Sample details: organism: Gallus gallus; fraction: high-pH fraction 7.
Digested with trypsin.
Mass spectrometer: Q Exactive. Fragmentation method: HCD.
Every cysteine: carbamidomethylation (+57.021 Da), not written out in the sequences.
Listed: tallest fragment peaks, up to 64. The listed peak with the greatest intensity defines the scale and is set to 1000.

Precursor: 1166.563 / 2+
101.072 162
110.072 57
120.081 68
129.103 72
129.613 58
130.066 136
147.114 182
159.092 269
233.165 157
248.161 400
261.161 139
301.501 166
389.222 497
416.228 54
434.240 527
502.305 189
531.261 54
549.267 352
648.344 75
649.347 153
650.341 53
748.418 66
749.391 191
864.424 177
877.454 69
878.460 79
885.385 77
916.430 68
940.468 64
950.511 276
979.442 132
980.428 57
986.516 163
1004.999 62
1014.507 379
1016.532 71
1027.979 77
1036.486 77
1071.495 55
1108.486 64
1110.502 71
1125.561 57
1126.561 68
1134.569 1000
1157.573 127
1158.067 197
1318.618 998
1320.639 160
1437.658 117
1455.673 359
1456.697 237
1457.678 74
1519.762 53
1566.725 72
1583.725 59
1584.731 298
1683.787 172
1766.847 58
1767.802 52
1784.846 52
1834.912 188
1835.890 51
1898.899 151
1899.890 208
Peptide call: LFQLM[+15.9949]VEHPLEDDTVDWTK, 99%
Calculated mass: 2331.1093 Da; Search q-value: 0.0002; Residues whose order the peaks leave open: L1-F2, P9-L10
What each peak is:
101.072,Q immonium
110.072,H immonium
120.081,F immonium
129.103,y1-H2O
147.114,y1
159.092,W immonium
233.165,a2
248.161,y2
261.161,b2
389.222,b3
416.228,y3-H2O
434.240,y3
502.305,b4
531.261,y4-H2O
549.267,y4
648.344,y5
649.347,b5
748.418,b6
749.391,y6
864.424,y7
877.454,b7
950.511,b8-CH4SO
979.442,y8
986.516,a8
1014.507,b8
1027.979,y17-NH3++
1036.486,y17++
1108.486,y9
1134.569,precursor-CH4SO++
1157.573,precursor-H2O++
1158.067,precursor-NH3++
1318.618,y11
1437.658,y12-H2O
1455.673,y12
1566.725,b13-NH3
1583.725,b13
1584.731,y13
1683.787,y14
1766.847,b15-NH3
1898.899,b16
1899.890,b16 iso1